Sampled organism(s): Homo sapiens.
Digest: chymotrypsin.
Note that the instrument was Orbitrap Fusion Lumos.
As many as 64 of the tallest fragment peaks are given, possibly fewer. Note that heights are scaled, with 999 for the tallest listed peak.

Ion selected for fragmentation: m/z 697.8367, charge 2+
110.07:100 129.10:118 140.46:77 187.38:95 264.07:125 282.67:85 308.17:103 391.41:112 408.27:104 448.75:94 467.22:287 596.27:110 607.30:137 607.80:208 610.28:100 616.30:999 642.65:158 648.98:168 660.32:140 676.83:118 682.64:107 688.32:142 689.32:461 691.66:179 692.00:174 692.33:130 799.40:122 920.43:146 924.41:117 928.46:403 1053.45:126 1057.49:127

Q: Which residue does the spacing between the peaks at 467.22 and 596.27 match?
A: The step is 129.05; glutamate (E) has residue mass 129.04 and matches it.

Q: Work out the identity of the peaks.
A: 467.22 is y3 +ERY, 596.27 is y4 +E, 924.41 is y7 +QAE, 1053.45 is y8 +E, 799.40 is b7, 928.46 is b8 +E, 1057.49 is b9 +E, 607.30 is b10²⁺ +R, 660.32 is y10-H2O²⁺, 689.32 is precursor-NH3²⁺

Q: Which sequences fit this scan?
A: GKREQAEEERY
Reliability: firm, 99%